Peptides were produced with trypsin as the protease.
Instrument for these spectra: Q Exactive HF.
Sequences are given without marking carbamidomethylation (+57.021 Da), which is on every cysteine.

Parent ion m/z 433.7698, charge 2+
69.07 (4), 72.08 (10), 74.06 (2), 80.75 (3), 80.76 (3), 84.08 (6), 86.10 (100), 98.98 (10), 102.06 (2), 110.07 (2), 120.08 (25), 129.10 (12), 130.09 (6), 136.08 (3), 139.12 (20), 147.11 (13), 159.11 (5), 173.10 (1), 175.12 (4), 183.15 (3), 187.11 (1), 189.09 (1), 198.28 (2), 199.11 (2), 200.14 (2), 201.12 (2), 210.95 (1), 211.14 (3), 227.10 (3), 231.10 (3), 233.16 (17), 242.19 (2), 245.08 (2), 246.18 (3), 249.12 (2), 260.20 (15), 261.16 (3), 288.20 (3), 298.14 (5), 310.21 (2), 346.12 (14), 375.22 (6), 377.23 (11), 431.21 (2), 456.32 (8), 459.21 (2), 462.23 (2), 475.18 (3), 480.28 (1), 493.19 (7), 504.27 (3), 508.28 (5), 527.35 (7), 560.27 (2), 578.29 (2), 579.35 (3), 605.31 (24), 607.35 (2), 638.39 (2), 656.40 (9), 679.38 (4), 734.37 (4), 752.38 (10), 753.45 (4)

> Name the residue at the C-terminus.
It is lysine (K).

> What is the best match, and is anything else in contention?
{"LPEAPLVK": 0.99}

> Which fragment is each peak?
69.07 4 ?
72.08 10 imm V
74.06 2 ?
80.75 3 ?
80.76 3 ?
84.08 6 imm K-NH3
86.10 100 imm L/I
98.98 10 ?
102.06 2 imm E
110.07 2 ?
120.08 25 ?
129.10 12 y1-H2O
130.09 6 y1-NH3
136.08 3 ?
139.12 20 ?
147.11 13 y1
159.11 5 ?
173.10 1 ?
175.12 4 ?
183.15 3 a2
187.11 1 ?
189.09 1 ?
198.28 2 ?
199.11 2 int PE-CO
200.14 2 ?
201.12 2 ?
210.95 1 ?
211.14 3 b2
227.10 3 int PE
231.10 3 ?
233.16 17 ?
242.19 2 ?
245.08 2 ?
246.18 3 y2
249.12 2 ?
260.20 15 ?
261.16 3 ?
288.20 3 ?
298.14 5 int PEA
310.21 2 int PLV
346.12 14 ?
375.22 6 ?
377.23 11 y7²⁺
431.21 2 ?
456.32 8 y4
459.21 2 ?
462.23 2 ?
475.18 3 ?
480.28 1 a5
493.19 7 ?
504.27 3 ?
508.28 5 b5
527.35 7 y5
560.27 2 ?
578.29 2 ?
579.35 3 ?
605.31 24 ?
607.35 2 int PEAPLV
638.39 2 y6-H2O
656.40 9 y6
679.38 4 ?
734.37 4 ?
752.38 10 ?
753.45 4 y7
Another precursor seems to contribute: IFTEDLK, charge 2, m/z 433.24; its peaks: 260.20 = y2; 261.16 = b2; 375.22 = y3; 504.27 = y4; 605.31 = y5; 752.38 = y6